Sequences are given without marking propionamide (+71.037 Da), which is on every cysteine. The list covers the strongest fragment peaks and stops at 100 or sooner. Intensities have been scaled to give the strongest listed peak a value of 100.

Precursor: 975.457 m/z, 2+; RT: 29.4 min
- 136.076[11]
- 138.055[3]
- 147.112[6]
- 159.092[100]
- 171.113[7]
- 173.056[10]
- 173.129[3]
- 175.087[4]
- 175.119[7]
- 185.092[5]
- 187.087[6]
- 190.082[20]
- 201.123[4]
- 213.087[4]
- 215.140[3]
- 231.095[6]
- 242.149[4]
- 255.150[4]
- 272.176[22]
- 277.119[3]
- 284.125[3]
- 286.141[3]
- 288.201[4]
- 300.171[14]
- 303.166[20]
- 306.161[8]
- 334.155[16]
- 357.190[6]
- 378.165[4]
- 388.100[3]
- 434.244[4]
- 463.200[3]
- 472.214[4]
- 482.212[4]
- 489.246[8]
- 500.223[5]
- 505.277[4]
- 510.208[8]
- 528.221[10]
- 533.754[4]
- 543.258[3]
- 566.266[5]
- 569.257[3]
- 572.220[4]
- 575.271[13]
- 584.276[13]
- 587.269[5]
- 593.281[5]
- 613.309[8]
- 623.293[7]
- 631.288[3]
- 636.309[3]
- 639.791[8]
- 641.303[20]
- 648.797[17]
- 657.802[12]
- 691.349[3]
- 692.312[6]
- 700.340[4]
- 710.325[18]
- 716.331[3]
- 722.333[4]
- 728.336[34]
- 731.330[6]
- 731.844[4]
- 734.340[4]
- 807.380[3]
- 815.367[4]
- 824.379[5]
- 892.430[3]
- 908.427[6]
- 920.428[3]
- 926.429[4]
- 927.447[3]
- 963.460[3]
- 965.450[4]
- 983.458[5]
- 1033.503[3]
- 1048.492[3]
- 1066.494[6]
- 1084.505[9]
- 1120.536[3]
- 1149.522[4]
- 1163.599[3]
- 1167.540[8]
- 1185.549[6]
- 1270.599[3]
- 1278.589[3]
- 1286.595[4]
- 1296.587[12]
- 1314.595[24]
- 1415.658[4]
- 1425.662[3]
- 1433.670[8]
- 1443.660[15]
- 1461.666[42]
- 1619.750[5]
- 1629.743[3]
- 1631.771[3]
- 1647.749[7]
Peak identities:
imm W 159.092
LG internal 171.113
y2-NH3 173.056
LS-CO internal 173.129
SP internal 185.092
y2 190.082
LS internal 201.123
TE-H2O internal 213.087
TE internal 231.095
WL-CO internal 272.176
EF internal 277.119
y3-NH3 286.141
WL internal 300.171
y3 303.166
FW-CO internal 306.161
FW internal 334.155
WLG internal 357.190
TEF internal 378.165
EFW internal 463.200
y4-NH3 472.214
y4 489.246
a5 500.223
b5-H2O 510.208
b5 528.221
b11-H2O++ 533.754
b12-H2O++ 584.276
PTGTTE internal 587.269
b12++ 593.281
a6 613.309
b6-H2O 623.293
y5 636.309
b6 641.303
b13-H2O++ 648.797
b13++ 657.802
a7 700.340
b7-H2O 710.325
b14-H2O++ 722.333
b7 728.336
b14++ 731.330
b8-H2O 807.380
b15-H2O++ 815.367
b15++ 824.379
b9-H2O 908.427
b9 926.429
b10-H2O 965.450
b10 983.458
b11-H2O 1066.494
b11 1084.505
b12-H2O 1167.540
b12 1185.549
a13 1286.595
b13-H2O 1296.587
b13 1314.595
a14 1433.670
b14-H2O 1443.660
b14 1461.666
a15 1619.750
b15-H2O 1629.743
b15 1647.749
Sequences that fit: {"EGFGHLSPTGTTEFWLGN": "99%"}
Modified residues: none; Formula: C89H124N22O28; Calculated monoisotopic mass: 1948.8955 Da; Explained intensity: 79%; Cleavages seen: 11 of 17; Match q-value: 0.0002; From protein: Fibrinogen gamma chain (FGG, P02679); Protein positions: 239-256; Species: Homo sapiens; Observed mass: 1948.899 Da; Residues whose order the peaks leave open: E1-H5, P8-T9, G17-N18

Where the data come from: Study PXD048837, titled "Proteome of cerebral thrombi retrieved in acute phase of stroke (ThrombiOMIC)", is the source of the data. Biological source: Homo sapiens. Experimental condition: material: cerebral thrombus; clinical group: acute ischemic stroke with large vessel occlusion; treatment: mechanical thrombectomy; extract: gel portion 130-40 kDa, in-gel tryptic digest. The proteins had been digested by trypsin. The measurements used Q Exactive as the mass spectrometer and HCD for fragmentation.